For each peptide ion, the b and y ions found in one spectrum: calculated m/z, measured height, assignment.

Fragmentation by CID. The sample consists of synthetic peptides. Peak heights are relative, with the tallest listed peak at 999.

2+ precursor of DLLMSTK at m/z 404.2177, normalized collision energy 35
229.118[390] b(2)
290.162[10] y(5)^2
335.193[80] y(3)
342.202[180] b(3)
466.233[350] y(4)
473.243[30] b(4)
560.275[10] b(5)
579.317[999] y(5)

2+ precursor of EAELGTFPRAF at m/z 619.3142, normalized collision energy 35
201.087[20] b(2)
330.130[80] b(3)
393.224[30] y(3)
398.211[10] y(7)^2
443.214[80] b(4)
454.753[50] y(8)^2
490.277[829] y(4)
500.235[100] b(5)
501.256[50] b(9)^2
519.274[120] y(9)^2
536.775[929] b(10)^2
554.793[30] y(10)^2
601.283[999] b(6)
637.346[320] y(5)
738.393[170] y(6)
748.351[290] b(7)
795.415[420] y(7)
845.404[30] b(8)
908.499[120] y(8)
1001.505[10] b(9)
1037.542[30] y(9)
1072.542[100] b(10)

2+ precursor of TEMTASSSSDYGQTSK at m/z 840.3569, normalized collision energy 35
335.193[204] y(3)
362.138[102] b(3)
463.186[224] b(4)
486.717[20] y(9)^2
520.273[387] y(5)
534.223[184] b(5)
573.749[41] y(11)^2
621.255[184] b(6)
659.792[41] y(13)^2
683.336[285] y(6)
708.287[102] b(7)
725.312[632] y(14)^2
789.833[41] y(15)^2
795.319[122] b(8)
798.363[428] y(7)
882.351[41] b(9)
885.395[408] y(8)
972.427[632] y(9)
997.378[102] b(10)
1059.459[652] y(10)
1146.491[999] y(11)
1160.441[224] b(11)
1217.528[530] y(12)
1318.576[306] y(13)
1345.521[143] b(13)
1446.569[61] b(14)
1449.616[41] y(14)
1533.601[61] b(15)

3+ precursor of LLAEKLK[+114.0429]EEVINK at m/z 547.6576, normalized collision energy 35
227.175[50] b(2)
455.790[20] b(7)^2
487.269[10] y(7)^2
607.859[10] y(9)^2
672.380[60] y(10)^2
707.899[999] y(11)^2
731.393[20] y(6)
764.441[50] y(12)^2

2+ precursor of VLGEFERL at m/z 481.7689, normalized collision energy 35
213.160[733] b(2)
270.181[89] b(3)
288.203[89] y(2)
375.693[22] y(6)^2
399.224[244] b(4)
416.222[200] b(7)^2
417.246[178] y(3)
432.235[289] y(7)^2
546.292[67] b(5)
564.314[688] y(4)
675.335[44] b(6)
693.357[133] y(5)
750.378[999] y(6)
831.436[44] b(7)
863.462[155] y(7)

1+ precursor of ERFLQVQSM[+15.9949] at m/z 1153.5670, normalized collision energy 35
433.219[28] b(3)
546.303[69] b(4)
608.271[28] y(5)
674.362[111] b(5)
721.355[14] y(6)
773.430[111] b(6)
868.423[55] y(7)
901.489[305] b(7)
988.521[583] b(8)
1024.524[999] y(8)

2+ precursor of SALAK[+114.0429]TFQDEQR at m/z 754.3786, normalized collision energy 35
272.160[90] b(3)
303.178[160] y(2)
343.198[80] b(4)
343.695[30] b(6)^2
411.691[20] y(6)^2
417.229[60] b(7)^2
432.220[200] y(3)
481.259[20] b(8)^2
538.772[10] b(9)^2
547.247[450] y(4)
583.283[320] y(8)^2
585.336[380] b(5)
603.293[40] b(10)^2
618.802[420] y(9)^2
667.323[140] b(11)^2
675.306[869] y(5)
686.383[240] b(6)
710.863[170] y(11)^2
822.374[410] y(6)
833.452[90] b(7)
923.422[999] y(7)
961.510[210] b(8)
1076.537[70] b(9)
1165.560[300] y(8)
1205.580[40] b(10)
1236.597[80] y(9)
1333.638[80] b(11)

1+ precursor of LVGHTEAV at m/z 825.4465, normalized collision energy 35
407.240[160] b(4)
419.214[10] y(4)
508.288[220] b(5)
556.273[100] y(5)
613.294[310] y(6)
637.330[490] b(6)
708.367[999] b(7)
712.362[30] y(7)

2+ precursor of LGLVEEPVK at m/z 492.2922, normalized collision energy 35
147.113[20] y(1)
171.113[100] b(2)
284.197[360] b(3)
343.234[110] y(3)
350.697[10] y(6)^2
383.265[280] b(4)
407.239[569] y(7)^2
435.750[50] y(8)^2
472.277[210] y(4)
512.308[80] b(5)
601.319[999] y(5)
641.350[50] b(6)
700.388[999] y(6)
813.472[290] y(7)
837.472[120] b(8)
870.493[230] y(8)

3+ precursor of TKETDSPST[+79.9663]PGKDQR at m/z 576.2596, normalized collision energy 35
175.119[30] y(1)
230.150[170] b(2)
273.653[40] y(4)^2
302.164[10] y(5)^2
303.178[999] y(2)
350.690[569] y(6)^2
359.193[200] b(3)
380.180[10] b(7)^2
418.204[240] y(3)
423.696[10] b(8)^2
441.197[40] y(7)^2
460.240[50] b(4)
484.714[80] y(8)^2
514.203[60] b(9)^2
533.240[260] y(9)^2
546.299[100] y(4)
562.729[80] b(10)^2
576.756[40] y(10)^2
603.321[40] y(5)
634.269[70] y(11)^2
655.287[200] b(12)^2
662.299[40] b(6)
684.793[490] y(12)^2
700.374[320] y(6)
712.801[989] b(13)^2
749.315[240] y(13)^2
759.352[10] b(7)
776.830[50] b(14)^2
846.384[20] b(8)
881.388[20] y(7)

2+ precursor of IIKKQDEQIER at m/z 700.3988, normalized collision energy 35
227.175[20] b(2)
304.162[30] y(2)
355.270[40] b(3)
417.246[40] y(3)
483.365[80] b(4)
523.267[150] y(8)^2
545.304[130] y(4)
587.315[999] y(9)^2
611.424[60] b(5)
643.857[130] y(10)^2
674.347[380] y(5)
726.451[210] b(6)
789.374[230] y(6)
855.493[70] b(7)
917.432[599] y(7)
983.552[20] b(8)
1045.527[619] y(8)
1096.636[40] b(9)
1173.622[130] y(9)
1225.679[80] b(10)